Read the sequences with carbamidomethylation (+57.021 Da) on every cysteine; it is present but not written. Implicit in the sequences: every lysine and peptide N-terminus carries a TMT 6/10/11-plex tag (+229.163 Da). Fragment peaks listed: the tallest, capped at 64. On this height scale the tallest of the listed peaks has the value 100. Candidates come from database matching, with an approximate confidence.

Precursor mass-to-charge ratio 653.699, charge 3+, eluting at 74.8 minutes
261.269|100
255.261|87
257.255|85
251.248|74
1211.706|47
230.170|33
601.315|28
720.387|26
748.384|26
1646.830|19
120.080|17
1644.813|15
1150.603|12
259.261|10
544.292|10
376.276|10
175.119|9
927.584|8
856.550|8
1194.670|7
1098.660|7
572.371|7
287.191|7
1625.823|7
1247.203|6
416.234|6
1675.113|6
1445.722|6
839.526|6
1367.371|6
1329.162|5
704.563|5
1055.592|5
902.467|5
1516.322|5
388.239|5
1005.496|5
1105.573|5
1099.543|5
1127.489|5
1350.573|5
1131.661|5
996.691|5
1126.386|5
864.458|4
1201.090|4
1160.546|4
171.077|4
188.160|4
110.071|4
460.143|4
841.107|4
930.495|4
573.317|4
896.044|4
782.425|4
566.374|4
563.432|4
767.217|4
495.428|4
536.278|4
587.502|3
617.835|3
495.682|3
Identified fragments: 175.119 = y(1), 856.550 = y(6), 927.584 = y(7), 1098.660 = y(9), 1211.706 = y(10), 287.191 = b(1), 416.234 = b(2), 544.292 = b(3), 601.315 = b(4), 748.384 = b(5), 1160.546 = b(10), 572.371 = y(3)-NH3, 839.526 = y(6)-NH3, 1194.670 = y(10)-NH3, 388.239 = a(2), 573.317 = a(4), 720.387 = a(5), 120.080 = immonium F, 230.170 = whole tag
Peptide call: GEQGFP[Oxidation]GNAGPIGKR
Certainty: likely, 75%
Observed mass: 1958.075 Da

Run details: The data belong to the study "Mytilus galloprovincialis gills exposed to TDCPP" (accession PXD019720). Species sampled: Mytilus galloprovincialis. Protease used: trypsin. Instrument used: LTQ Orbitrap Elite.